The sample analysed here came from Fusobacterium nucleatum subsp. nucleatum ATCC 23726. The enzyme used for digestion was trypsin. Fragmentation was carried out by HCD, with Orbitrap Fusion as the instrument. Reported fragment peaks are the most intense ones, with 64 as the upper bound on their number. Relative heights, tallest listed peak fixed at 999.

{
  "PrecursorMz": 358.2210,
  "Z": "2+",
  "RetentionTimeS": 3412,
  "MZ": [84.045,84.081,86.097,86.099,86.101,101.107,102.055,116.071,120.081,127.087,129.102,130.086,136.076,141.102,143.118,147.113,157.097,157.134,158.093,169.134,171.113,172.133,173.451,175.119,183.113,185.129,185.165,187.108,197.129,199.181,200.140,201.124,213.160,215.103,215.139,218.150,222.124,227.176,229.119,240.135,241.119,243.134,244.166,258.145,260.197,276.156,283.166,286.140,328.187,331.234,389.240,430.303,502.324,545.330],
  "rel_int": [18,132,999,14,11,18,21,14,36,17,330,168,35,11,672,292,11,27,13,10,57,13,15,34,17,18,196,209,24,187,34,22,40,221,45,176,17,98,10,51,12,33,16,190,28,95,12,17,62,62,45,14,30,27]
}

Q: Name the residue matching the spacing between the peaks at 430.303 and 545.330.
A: The peaks are 115.027 apart, matching aspartate (D) with residue mass 115.027.

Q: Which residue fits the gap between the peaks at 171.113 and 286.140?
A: The match is aspartate (D): gap 115.027, residue mass 115.027.

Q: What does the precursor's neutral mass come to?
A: 714.427 Da. Working: subtract the proton mass 1.00728 from the m/z, then multiply by 2.

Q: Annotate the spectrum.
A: y1 +K at 147.11, y2 +A at 218.15, y3 +L at 331.23, y4 +V at 430.30, y5 +D at 545.33, b2 +GI at 171.11, b3 +D at 286.14, y1-H2O at 129.10, y1-NH3 at 130.09, y2-H2O at 200.14, y2-NH3 at 201.12, a2 at 143.12, a3 at 258.15, internal LA-CO at 157.13, internal LA at 185.13, internal VL-CO at 185.17, internal DV-CO at 187.11, internal VL at 213.16, internal DV at 215.10, internal ID at 229.12, internal IDV at 328.19, imm(K-NH3) at 84.08, imm(L/I) at 86.10, imm(K) at 101.11

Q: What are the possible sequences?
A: GIDVLAK
Confidence: fairly high, 95%

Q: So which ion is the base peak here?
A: Ion: imm(L/I). m/z: 86.097. Corresponds to the immonium ion of leucine or isoleucine.

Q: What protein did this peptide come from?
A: Galactose/methyl galactoside import ATP-binding protein MglA (mglA, Q8REE1), residues 430 to 436.

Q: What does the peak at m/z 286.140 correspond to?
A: For m/z 286.140, the assignment is b3: the first 3 residues (GID), charge 1+.

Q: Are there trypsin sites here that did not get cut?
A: None were missed.